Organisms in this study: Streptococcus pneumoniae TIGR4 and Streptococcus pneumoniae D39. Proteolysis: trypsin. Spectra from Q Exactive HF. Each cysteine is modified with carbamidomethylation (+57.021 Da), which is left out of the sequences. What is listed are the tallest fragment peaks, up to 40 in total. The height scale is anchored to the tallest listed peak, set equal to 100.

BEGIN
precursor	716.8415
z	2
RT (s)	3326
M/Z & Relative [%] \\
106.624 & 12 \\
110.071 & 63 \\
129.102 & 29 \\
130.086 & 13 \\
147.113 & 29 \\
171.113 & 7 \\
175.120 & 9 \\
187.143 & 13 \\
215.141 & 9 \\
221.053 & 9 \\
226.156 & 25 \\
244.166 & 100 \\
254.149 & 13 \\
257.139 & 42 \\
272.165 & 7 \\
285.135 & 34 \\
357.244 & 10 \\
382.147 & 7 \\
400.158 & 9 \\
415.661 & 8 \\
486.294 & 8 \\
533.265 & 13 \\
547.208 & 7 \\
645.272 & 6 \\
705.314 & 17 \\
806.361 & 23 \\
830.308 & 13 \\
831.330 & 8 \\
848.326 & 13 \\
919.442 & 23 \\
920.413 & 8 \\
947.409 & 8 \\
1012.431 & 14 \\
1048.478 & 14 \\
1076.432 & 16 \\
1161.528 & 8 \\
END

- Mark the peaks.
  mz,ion
110.071,immonium H
129.102,y1-H2O
130.086,y1-NH3
147.113,y1
226.156,y2-H2O
244.166,y2
257.139,a2
285.135,b2
357.244,y3
382.147,b3-H2O
400.158,b3
415.661,b7-H2O^2
486.294,y4
547.208,b4
830.308,b7-H2O
848.326,b7
947.409,b8
1076.432,b9

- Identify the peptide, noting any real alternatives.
  1) HFDM[Oxidation]AETVELPK (99%)

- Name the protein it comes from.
  Cell division protein FtsZ (ftsZ, A0A0H2ZNE0, Streptococcus pneumoniae), residues 350 to 361.

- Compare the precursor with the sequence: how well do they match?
  The calculated m/z equals 716.8425; accordingly, the error equals -1.4 ppm.

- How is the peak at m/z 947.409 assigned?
  The ion b8 accounts for m/z 947.409: the first 8 residues (HFDMAETV), charge 1+.

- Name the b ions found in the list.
  b2, b3, b4, b7, b8 and b9.